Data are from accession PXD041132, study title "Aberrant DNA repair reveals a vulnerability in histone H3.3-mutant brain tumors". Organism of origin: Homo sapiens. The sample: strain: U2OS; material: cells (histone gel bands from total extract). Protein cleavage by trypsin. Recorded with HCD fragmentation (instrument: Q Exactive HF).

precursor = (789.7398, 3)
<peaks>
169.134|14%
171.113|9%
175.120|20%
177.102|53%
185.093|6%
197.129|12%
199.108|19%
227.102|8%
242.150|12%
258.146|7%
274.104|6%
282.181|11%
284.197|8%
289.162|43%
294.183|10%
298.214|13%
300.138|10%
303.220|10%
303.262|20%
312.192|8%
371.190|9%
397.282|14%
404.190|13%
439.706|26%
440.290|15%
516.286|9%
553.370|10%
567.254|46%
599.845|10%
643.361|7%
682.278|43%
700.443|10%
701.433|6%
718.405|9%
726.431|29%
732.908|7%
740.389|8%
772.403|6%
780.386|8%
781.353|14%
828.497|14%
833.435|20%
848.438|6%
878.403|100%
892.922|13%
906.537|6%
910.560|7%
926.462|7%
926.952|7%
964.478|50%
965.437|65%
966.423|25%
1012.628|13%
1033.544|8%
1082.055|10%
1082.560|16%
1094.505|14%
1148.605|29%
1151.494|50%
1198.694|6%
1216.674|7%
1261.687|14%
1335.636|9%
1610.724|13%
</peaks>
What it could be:
* GFPTIKIFQK[Propionyl]GESPVDYDGGR 0.70
* GFPTIK[Propionyl]IFQKGESPVDYDGGR 0.20
Same sequence; the site is what is uncertain.
From protein: Protein disulfide-isomerase A6 (PDIA6, Q15084); Protein positions: 236-256
Matched peaks (first sequence): [(878.403, "y(8)+"), (965.437, "y(9)+"), (177.102, "a(2)+"), (1151.494, "y(11)+"), (567.254, "y(5)+"), (289.162, "y(3)+"), (682.278, "y(6)+"), (439.706, "y(8)++"), (175.120, "y(1)+"), (199.108, "internal-PT"), (1082.560, "y(19)++ iso1"), (440.290, "internal-PTIK"), (781.353, "y(7)+"), (169.134, "internal-PV-CO"), (1610.724, "y(14)+"), (404.190, "y(4)+"), (197.129, "internal-PV"), (242.150, "internal-K[Propionyl]G"), (294.183, "internal-PTI-H2O"), (700.443, "internal-PTIKIF"), (553.370, "internal-PTIKI"), (1082.055, "y(19)++"), (599.845, "b(10)-H2O++"), (1335.636, "y(12)+"), (516.286, "b(5)+"), (171.113, "internal-PT-CO"), (312.192, "internal-PTI"), (1033.544, "y(18)++"), (926.462, "y(16)++"), (274.104, "internal-GES"), (1198.694, "b(10)-H2O+"), (185.093, "internal-SP")]